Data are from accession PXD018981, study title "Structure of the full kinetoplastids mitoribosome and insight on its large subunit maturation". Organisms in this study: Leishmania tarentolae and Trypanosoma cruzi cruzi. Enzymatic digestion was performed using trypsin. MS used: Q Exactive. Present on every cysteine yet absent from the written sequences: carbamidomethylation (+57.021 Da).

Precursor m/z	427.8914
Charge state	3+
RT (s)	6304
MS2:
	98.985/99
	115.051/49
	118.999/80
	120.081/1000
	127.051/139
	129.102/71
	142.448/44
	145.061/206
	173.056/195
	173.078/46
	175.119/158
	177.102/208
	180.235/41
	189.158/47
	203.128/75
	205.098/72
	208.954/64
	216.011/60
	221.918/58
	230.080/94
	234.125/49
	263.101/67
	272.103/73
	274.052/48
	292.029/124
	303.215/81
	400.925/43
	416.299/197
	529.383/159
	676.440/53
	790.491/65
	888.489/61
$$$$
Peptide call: DGGFDNFILKR [0.99]
Precursor mass error: +0.8 ppm
Share of listed intensity explained: 68%
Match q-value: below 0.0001
Neutral mass: 1280.652 Da
Order not shown by the fragments: D1-G2, F4-D5, N6-F7
Annotation: int(GG) 115.051, Imm-F 120.081, a2 145.061, b2 173.056, y1 175.119, int(GF-CO) 177.102, int(GF) 205.098, b3 230.080, int(FD) 263.101, y2 303.215, y3 416.299, y4 529.383, y6 790.491, y7-NH3 888.489